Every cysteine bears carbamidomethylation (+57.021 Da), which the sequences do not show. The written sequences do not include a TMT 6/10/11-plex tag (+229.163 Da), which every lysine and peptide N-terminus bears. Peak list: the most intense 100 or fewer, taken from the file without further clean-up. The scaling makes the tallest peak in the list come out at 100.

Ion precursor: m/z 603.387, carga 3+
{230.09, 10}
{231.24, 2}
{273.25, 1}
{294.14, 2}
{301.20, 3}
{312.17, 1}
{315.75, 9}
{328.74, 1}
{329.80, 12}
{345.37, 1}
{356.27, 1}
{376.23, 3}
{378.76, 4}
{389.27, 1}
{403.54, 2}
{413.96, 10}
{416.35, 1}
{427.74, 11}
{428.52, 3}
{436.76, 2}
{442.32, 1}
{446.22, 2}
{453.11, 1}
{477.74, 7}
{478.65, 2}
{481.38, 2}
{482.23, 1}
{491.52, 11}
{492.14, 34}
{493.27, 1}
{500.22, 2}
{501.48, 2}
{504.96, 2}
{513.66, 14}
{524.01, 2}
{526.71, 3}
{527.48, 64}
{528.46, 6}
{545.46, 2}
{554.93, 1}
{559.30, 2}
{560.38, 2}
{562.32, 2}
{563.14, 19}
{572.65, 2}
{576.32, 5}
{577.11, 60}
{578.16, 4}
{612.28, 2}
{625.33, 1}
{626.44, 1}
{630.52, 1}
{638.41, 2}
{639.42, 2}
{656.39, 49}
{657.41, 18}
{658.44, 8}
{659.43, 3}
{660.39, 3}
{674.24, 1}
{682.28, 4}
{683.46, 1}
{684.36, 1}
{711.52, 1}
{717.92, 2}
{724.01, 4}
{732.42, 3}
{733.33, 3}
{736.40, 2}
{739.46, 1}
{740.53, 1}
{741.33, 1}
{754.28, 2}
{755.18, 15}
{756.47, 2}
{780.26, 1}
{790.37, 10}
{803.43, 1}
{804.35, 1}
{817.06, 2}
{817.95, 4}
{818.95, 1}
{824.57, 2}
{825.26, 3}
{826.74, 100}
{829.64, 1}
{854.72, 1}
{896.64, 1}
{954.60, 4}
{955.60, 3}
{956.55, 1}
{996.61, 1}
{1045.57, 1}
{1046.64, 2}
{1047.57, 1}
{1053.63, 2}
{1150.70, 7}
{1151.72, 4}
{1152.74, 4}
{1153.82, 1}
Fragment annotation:
301.20  b1
329.80  b2²⁺
413.96  y8²⁺
427.74  b4²⁺
446.22  y4
477.74  y9²⁺
492.14  b5²⁺
527.48  y10²⁺ or b6²⁺
577.11  b7²⁺
656.39  y6
657.41  y6 13C
732.42  b10²⁺
954.60  y9
1150.70  y11
1151.72  y11 13C
1152.74  b7
1153.82  b7 13C
Peptide candidates:
1. AKPVQAVPLTIGR (99%)
Modifications: only the fixed ones
Share of listed intensity explained: 46%
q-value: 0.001
Source protein: CCR4-NOT transcription complex subunit 3 (PECAL_2P18820, A0A8J2SF95)
Location: 311-323
Precursor neutral mass: 1807.139 Da

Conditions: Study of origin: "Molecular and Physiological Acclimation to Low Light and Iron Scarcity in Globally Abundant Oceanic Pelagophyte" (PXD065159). Organism(s): Pelagomonas calceolata. Sample conditions: strain: CCMP1756; material: cells; medium: Aquil synthetic seawater; mixed conditions: iron replete, deplete and resupply at high and low light, day and night, plus pooled reference; fraction: 10. Peptides were produced with trypsin as the protease. The spectra come from LTQ Orbitrap Velos, and fragmentation was by CID. Fragment tolerance: 0.5 m/z.